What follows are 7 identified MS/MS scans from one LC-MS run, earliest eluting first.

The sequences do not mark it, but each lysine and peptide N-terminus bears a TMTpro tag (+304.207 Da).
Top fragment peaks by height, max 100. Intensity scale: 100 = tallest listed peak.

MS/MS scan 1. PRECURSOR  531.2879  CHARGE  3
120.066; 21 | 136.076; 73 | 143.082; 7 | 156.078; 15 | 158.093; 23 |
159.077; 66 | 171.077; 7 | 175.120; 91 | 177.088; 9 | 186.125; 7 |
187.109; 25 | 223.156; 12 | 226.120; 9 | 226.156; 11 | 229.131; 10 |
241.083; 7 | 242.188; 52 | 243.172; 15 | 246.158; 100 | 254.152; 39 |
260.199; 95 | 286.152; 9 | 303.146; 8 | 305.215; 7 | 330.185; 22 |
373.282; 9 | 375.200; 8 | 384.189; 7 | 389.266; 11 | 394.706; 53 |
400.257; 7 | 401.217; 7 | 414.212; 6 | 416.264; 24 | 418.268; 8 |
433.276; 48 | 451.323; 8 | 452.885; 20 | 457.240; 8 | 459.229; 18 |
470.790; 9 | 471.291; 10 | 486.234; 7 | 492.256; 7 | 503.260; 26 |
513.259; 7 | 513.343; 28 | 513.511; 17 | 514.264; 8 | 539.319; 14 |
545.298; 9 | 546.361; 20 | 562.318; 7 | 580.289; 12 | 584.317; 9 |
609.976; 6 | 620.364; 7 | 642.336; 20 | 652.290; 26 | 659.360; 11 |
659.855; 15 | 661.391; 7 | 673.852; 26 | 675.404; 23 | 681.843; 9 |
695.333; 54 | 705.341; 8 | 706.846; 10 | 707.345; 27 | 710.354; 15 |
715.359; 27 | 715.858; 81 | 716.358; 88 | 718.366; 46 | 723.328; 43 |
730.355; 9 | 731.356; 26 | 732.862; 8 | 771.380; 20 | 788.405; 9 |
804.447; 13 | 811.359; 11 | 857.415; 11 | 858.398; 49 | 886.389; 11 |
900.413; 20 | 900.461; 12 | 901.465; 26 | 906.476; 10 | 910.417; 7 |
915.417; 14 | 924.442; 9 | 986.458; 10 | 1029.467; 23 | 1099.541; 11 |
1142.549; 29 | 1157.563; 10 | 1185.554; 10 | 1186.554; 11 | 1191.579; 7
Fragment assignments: 158.09 y1-NH3; 175.12 y1; 229.13 y2-NH3; 246.16 y2; 305.22 whole tag; 330.19 y5 2+; 375.20 y3; 394.71 y6 2+; 414.21 internal ERQ; 433.28 b1; 459.23 y7 2+; 486.23 y4-NH3; 503.26 y4; 545.30 b6 2+; 546.36 b2; 580.29 y9 2+; 642.34 y5-NH3; 659.36 y5; 673.85 b8 2+; 675.40 b3; 771.38 y6-NH3; 788.41 y6; 804.45 b4; 1029.47 y8-NH3; 1142.55 y9-NH3
Peptide call: QLEEERQEAR
Estimated confidence: 99%
Lower-ranked matches: none

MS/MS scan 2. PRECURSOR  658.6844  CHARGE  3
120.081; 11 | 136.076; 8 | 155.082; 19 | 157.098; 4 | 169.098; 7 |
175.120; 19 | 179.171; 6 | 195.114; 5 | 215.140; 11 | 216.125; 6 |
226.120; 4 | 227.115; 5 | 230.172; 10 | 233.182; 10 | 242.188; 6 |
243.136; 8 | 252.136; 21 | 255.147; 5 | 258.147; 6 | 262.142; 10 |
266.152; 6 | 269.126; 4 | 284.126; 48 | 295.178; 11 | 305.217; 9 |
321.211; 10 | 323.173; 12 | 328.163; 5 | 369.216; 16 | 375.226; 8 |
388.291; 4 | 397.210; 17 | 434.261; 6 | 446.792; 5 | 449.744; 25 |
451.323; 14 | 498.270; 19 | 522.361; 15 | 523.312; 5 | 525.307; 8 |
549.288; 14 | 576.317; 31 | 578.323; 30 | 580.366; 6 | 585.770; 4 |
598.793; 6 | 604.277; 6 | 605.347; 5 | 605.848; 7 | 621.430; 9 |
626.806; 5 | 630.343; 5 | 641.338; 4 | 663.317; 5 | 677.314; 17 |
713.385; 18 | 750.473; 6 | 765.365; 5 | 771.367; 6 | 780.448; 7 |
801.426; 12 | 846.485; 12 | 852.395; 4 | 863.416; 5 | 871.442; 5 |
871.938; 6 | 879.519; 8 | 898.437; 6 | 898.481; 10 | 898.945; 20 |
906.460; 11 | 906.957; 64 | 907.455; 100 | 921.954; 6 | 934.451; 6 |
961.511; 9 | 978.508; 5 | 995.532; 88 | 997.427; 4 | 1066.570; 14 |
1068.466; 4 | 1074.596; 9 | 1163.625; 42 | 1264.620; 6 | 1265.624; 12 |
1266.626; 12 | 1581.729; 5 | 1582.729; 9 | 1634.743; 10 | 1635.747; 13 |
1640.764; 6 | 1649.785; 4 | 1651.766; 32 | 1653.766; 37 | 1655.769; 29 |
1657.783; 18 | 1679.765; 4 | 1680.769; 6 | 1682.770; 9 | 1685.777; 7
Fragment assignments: 305.22 whole tag; 434.26 b1; 451.32 y1; 522.36 y2; 549.29 b2; 604.28 b8-NH3 2+; 605.35 y8 2+; 605.85 y8 2+ M+1; 621.43 y3; 677.31 b9 2+; 713.39 y10 2+; 750.47 y4; 765.37 b4; 852.40 b5; 879.52 y5
Peptide call: EDSESSREEVAK
Estimated confidence: 90%
Lower-ranked matches: none

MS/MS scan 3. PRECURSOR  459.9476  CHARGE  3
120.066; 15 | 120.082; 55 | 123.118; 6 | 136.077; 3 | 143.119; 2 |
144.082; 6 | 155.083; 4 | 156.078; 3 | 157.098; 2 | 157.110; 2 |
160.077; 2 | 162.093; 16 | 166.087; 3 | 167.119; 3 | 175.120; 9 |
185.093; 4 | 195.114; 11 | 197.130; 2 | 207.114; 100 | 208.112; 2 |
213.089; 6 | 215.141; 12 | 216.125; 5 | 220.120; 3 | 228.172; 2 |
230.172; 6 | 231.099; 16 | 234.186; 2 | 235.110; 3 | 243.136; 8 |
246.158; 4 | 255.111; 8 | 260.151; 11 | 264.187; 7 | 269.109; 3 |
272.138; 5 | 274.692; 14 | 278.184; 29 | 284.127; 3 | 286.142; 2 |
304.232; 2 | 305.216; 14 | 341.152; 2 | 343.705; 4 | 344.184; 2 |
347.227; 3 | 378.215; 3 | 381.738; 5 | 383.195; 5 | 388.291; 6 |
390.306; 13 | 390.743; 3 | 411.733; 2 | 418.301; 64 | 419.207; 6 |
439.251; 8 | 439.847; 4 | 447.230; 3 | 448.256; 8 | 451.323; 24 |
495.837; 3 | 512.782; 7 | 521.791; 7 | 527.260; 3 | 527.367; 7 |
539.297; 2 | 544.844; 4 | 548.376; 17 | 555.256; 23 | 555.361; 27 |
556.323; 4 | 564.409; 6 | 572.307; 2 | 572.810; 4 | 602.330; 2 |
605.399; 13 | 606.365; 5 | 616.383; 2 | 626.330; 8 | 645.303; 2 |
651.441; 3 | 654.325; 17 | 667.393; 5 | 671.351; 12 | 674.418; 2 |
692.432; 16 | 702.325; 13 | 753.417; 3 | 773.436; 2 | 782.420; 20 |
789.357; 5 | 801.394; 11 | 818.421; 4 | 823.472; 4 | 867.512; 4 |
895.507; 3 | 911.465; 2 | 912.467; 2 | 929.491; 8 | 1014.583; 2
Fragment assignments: 274.69 y2 2+; 278.18 b2 2+; 305.22 whole tag; 343.71 b3 2+; 378.22 b4-H2O 2+; 390.31 a1; 418.30 b1; 451.32 y1; 527.37 a2; 548.38 y2; 555.36 b2; 605.40 y3; 674.42 y4-H2O; 692.43 y4; 773.44 b4; 823.47 y5
Peptide call: IHMSGPK
Estimated confidence: 99%
Lower-ranked matches: none

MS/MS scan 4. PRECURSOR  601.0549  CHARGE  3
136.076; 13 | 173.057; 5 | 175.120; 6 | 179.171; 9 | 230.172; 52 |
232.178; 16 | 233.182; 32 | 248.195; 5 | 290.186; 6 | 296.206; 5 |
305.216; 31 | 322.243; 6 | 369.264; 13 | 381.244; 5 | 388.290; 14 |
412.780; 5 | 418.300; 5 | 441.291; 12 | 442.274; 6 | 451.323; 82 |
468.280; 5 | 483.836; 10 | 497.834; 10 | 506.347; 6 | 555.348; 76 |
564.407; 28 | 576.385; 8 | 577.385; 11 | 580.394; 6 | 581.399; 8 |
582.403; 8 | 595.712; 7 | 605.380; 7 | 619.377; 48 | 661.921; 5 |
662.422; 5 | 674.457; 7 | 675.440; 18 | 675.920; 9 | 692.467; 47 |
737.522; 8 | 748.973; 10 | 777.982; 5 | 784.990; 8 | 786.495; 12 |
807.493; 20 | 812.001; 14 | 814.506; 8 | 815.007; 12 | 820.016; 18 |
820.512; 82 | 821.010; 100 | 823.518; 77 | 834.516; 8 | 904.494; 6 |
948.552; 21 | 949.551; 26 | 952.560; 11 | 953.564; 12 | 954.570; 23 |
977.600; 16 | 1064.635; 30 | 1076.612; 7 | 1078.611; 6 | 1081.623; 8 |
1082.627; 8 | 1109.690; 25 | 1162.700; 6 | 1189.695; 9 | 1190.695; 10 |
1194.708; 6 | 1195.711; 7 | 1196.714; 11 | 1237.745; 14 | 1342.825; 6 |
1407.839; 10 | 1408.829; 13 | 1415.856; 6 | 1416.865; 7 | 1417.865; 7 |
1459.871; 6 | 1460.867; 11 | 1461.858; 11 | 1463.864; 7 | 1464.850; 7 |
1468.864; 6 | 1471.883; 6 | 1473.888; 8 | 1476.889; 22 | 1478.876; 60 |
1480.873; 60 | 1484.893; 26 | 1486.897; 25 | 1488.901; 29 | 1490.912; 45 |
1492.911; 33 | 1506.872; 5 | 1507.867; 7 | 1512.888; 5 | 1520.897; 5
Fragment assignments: 305.22 whole tag; 369.26 b1 2+; 412.78 b2 2+; 441.29 b3 2+; 451.32 y1; 497.83 b4 2+; 555.35 b5 2+; 564.41 y2; 619.38 b6 2+; 674.46 y3-H2O; 675.44 y3-NH3; 675.92 b7 2+; 692.47 y3; 737.52 b1; 807.49 y4; 977.60 y6; 1064.64 y7; 1109.69 b5; 1237.75 b6
Peptide call: KSGLDQIK
Estimated confidence: 99%
Lower-ranked matches: none

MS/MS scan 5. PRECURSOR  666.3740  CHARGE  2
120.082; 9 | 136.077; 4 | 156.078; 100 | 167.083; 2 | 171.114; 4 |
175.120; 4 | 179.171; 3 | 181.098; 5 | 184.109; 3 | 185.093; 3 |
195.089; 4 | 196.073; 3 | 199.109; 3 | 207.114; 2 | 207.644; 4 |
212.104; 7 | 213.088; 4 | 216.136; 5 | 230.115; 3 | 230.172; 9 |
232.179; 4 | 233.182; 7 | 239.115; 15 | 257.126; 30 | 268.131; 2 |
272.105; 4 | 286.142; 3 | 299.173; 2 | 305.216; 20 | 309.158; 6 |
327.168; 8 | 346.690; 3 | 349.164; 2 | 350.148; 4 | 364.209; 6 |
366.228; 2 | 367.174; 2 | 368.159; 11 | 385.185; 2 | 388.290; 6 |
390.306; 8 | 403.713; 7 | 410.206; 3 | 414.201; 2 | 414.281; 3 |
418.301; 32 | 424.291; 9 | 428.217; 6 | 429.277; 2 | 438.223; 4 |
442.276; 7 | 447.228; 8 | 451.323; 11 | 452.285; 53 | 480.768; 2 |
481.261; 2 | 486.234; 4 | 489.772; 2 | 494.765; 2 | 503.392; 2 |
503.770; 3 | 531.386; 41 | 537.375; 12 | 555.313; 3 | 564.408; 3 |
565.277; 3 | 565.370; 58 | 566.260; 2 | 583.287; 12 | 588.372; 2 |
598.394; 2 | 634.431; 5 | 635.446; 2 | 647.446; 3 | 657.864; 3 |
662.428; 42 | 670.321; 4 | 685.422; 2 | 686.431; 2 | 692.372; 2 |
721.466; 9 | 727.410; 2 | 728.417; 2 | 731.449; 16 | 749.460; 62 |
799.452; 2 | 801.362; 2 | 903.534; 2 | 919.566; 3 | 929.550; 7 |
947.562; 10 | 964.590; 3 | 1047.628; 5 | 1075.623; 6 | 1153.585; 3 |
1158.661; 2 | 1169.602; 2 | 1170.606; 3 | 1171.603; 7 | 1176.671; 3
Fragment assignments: 156.08 y1; 167.08 internal SP-H2O; 171.11 internal PT-CO; 181.10 internal PT-H2O; 185.09 internal SP; 199.11 internal PT; 212.10 internal TQ-H2O; 230.12 internal TQ; 239.12 y2-H2O; 257.13 y2; 268.13 internal SPT-H2O; 286.14 internal SPT; 305.22 whole tag; 309.16 internal PTQ-H2O; 327.17 internal PTQ; 367.17 y3-H2O; 368.16 y3-NH3; 385.19 y3; 390.31 a1; 414.20 internal SPTQ; 418.30 b1; 428.22 internal PTQT; 486.23 y4; 503.39 a2; 531.39 b2; 565.28 y5-H2O; 566.26 y5-NH3; 583.29 y5; 634.43 a3; 657.86 parent-NH3 2+; 662.43 b3; 670.32 y6; 721.47 a4; 731.45 b4-H2O; 749.46 b4; 801.36 y7; 919.57 a6; 929.55 b6-H2O; 947.56 b6; 1047.63 a7; 1075.62 b7; 1158.66 b8-H2O; 1176.67 b8
Peptide call: LLMSPTQTH
Estimated confidence: 99%
Lower-ranked matches: none

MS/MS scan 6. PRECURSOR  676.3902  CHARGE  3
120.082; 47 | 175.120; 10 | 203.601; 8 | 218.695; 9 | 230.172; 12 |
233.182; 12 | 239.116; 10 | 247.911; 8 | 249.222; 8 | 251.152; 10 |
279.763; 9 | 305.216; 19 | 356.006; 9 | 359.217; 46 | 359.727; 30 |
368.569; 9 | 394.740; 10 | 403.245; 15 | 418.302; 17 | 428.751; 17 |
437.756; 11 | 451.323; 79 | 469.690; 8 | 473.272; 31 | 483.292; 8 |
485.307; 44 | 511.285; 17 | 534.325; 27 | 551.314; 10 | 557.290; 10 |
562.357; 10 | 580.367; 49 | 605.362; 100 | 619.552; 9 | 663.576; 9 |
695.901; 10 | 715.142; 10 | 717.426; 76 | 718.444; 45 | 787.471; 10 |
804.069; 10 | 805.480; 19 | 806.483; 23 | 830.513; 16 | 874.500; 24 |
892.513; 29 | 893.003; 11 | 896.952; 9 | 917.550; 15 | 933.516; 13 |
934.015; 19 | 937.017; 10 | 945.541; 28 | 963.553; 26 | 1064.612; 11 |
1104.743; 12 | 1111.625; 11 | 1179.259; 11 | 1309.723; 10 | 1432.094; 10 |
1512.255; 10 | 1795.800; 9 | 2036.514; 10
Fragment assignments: 120.08 F immonium; 251.15 internal LH; 305.22 whole tag; 359.22 y3 2+; 451.32 y1; 534.33 b3; 562.36 y2-H2O; 580.37 y2; 605.36 b4; 717.43 y3; 718.44 b5; 787.47 b6-H2O; 805.48 b6; 830.51 y4; 874.50 b7-H2O; 892.51 b7; 917.55 y5; 945.54 b8-H2O; 963.55 b8; 1064.61 y6; 1309.72 y9
Peptide call: GTAALSSAFSLHEK
Estimated confidence: 99%
Lower-ranked matches: none

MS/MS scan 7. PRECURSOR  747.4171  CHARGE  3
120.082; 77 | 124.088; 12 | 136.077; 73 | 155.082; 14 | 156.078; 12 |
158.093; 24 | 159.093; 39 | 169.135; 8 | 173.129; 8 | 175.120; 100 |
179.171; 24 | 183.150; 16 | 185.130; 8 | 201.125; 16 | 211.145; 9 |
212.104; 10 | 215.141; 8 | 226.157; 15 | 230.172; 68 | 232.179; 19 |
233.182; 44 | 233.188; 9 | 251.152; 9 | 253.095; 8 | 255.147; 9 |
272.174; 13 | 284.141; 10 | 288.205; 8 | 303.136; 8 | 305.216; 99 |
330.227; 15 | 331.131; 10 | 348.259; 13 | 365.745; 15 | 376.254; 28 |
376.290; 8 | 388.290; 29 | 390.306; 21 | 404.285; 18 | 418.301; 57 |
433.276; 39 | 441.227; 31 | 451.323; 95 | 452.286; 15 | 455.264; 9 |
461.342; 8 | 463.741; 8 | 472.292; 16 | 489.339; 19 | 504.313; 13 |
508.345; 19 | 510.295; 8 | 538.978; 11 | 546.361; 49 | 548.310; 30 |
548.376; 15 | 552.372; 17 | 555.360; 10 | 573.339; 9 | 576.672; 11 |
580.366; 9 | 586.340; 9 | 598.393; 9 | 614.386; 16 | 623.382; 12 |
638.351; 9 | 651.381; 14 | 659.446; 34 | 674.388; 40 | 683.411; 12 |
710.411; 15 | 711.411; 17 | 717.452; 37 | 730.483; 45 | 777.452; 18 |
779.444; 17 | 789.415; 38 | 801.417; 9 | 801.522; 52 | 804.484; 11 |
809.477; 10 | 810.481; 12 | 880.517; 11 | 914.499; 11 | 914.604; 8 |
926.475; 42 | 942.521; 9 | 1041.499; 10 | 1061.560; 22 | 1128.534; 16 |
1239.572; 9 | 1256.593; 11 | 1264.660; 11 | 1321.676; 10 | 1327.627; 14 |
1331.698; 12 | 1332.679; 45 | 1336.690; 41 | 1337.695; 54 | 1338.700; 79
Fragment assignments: 158.09 y1-NH3; 175.12 y1; 305.22 whole tag; 433.28 b1; 455.26 y4-NH3; 463.74 y8 2+; 472.29 y4; 546.36 b2; 573.34 y5; 659.45 b3; 674.39 y6; 730.48 b4; 789.42 y7; 801.52 b5; 914.60 b6; 926.48 y8
Peptide call: QLLAALAQSNHDTTPTVR
Estimated confidence: 99%
Lower-ranked matches: none

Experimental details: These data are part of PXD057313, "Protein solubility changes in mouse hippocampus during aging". The sample comes from Mus musculus. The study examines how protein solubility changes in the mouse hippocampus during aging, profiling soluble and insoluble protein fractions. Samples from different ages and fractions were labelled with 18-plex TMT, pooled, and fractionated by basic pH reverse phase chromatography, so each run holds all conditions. The sample: run type: fraction series; material: hippocampus; fraction: 12. Proteolysis was carried out with trypsin. MS/MS on Orbitrap Exploris 480, fragmentation by HCD.